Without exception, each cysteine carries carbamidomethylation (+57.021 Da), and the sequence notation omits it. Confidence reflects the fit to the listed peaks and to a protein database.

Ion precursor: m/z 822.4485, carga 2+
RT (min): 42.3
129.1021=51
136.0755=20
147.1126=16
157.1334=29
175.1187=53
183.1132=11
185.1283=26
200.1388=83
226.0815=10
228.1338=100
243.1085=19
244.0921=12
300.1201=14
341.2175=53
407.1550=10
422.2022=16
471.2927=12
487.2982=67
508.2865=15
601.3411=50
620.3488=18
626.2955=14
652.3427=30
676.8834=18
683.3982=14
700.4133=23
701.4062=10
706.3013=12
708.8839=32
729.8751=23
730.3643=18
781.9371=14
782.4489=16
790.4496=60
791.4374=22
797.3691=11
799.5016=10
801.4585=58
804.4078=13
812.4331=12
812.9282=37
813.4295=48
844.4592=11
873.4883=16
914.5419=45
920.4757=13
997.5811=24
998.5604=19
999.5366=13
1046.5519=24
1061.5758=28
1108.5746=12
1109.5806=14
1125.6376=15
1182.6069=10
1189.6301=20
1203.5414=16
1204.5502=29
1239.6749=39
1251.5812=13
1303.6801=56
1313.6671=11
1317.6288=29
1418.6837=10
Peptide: NLINQM[Oxidation]LTVNPSKR (0.99)
Mods: oxidation on M6 | Formula: C69H122N22O22S | Precursor mass error: -0.0 ppm | Backbone bonds with an ion: 10 of 13
Interpreted peaks: 228.1338 = b2; 200.1388 = a2; 487.2982 = y4; 790.4496 = precursor-CH4SO++; 801.4585 = y7; 1303.6801 = y11; 175.1187 = y1; 341.2175 = b3; 601.3411 = y5; 914.5419 = y8; 1239.6749 = y11-CH4SO; 708.8839 = y12++; 652.3427 = y11++; 1061.5758 = y9; 997.5811 = y9-CH4SO; 700.4133 = y6; 1189.6301 = y10; 243.1085 = internal NQ; 676.8834 = y12-CH4SO++; 1125.6376 = y10-CH4SO

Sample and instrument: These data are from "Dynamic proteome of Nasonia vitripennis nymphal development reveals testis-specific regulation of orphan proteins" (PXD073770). The sample material stems from Nasonia vitripennis. The digest was prepared with trypsin. Instrument: Q Exactive HF.